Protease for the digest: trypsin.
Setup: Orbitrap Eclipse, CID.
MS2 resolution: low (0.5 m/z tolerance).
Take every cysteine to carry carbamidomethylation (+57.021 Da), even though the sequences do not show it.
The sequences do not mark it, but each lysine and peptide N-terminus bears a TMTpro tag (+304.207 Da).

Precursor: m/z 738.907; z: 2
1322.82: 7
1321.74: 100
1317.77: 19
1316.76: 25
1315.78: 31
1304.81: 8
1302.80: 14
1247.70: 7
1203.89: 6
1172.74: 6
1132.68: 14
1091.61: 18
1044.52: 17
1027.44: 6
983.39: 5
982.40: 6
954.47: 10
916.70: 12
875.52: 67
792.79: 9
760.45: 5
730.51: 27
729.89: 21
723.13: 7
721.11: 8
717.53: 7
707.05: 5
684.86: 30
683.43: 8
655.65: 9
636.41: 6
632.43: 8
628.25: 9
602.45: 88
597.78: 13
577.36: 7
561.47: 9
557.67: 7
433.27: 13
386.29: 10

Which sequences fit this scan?
QQAQDGSIAVR
Reliability: 99%

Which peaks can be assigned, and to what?
433.27  b1
561.47  b2
602.45  y6
632.43  b3
717.53  y7
729.89  precursor-H2O(2+)
760.45  b4
875.52  b5
916.70  y9
1044.52  y10
1132.68  b8
1203.89  b9
1302.80  b10

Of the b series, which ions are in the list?
b1, b2, b3, b4, b5, b8, b9 and b10.